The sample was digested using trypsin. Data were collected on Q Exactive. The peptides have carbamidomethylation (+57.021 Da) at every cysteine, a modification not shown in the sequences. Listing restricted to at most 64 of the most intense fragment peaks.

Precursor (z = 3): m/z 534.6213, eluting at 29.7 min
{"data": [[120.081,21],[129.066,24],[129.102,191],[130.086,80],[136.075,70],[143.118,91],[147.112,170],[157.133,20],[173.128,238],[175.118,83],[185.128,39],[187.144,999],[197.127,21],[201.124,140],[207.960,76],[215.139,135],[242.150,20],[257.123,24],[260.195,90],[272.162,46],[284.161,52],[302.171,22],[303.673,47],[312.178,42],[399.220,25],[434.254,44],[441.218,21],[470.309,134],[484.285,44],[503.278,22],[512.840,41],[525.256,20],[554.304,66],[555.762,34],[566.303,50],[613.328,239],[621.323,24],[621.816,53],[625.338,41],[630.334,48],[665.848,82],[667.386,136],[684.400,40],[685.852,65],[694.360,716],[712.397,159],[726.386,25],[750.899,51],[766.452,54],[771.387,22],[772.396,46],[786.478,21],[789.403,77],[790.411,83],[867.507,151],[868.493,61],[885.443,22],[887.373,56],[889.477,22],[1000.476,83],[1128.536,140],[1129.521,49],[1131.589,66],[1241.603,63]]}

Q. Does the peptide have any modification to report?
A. Modifications to report: none.

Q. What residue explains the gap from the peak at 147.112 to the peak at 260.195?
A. Gap: 113.083 | Match: leucine or isoleucine (L/I) | Residue mass: 113.084

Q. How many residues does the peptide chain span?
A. Length: 14 residues.

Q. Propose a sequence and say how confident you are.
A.
#1 TLGAQTEDREIQLK	99%

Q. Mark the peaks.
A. 129.066 (internal GA) | 129.102 (y1-H2O) | 130.086 (y1-NH3) | 147.112 (y1) | 187.144 (a2) | 197.127 (b2-H2O) | 215.139 (b2) | 242.150 (internal IQ) | 257.123 (internal GAQ) | 260.195 (y2) | 272.162 (b3) | 554.304 (b6-H2O) | 566.303 (y9++) | 621.323 (y10-H2O++) | 621.816 (y10-NH3++) | 630.334 (y10++) | 665.848 (y11++) | 685.852 (y12-NH3++) | 694.360 (y12++) | 750.899 (y13++) | 786.478 (y6) | 1131.589 (y9)
Likely interfering peptide: RVEVEVVGTQEVQK, 3+, precursor 533.96. Ions: 484.285 (b4) | 503.278 (y4) | 613.328 (b5) | 712.397 (b6) | 789.403 (y7)